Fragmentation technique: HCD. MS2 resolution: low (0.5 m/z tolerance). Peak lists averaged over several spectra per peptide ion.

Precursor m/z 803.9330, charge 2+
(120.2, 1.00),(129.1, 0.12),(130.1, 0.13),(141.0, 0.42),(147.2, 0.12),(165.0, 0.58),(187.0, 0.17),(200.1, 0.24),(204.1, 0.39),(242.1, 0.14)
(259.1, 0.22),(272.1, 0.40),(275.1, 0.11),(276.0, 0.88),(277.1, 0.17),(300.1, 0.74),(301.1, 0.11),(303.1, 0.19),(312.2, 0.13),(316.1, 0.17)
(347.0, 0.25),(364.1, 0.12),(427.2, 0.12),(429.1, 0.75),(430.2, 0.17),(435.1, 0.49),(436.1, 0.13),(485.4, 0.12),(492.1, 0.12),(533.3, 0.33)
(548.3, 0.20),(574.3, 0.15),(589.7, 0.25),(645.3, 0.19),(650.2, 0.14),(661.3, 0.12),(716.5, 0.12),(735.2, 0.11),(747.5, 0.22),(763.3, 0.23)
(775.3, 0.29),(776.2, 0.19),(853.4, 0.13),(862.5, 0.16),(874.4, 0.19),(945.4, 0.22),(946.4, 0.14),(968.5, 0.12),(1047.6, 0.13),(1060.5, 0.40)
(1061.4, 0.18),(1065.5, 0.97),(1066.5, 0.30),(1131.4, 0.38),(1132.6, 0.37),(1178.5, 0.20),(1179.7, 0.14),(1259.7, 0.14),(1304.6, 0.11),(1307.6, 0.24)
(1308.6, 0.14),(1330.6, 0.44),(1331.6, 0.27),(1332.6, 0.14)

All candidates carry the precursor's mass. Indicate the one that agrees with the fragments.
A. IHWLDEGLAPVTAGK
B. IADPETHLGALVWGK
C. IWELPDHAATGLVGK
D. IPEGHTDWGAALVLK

C

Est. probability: 0.99
Matched peaks:
y1-H2O: 129.1
y1-NH3: 130.1
y2-NH3: 187.0
y2: 204.1
a2: 272.1
b2: 300.1
y3: 303.1
y9++: 427.2
b3: 429.1
b3 13C: 430.2
y11++: 533.3
y6: 574.3
y12++: 589.7
y7: 645.3
y8: 716.5
y14++: 747.5
y9: 853.4
y10: 968.5
y11: 1065.5
y11 13C: 1066.5
y12: 1178.5
b12: 1304.6
y13: 1307.6
y13 13C: 1308.6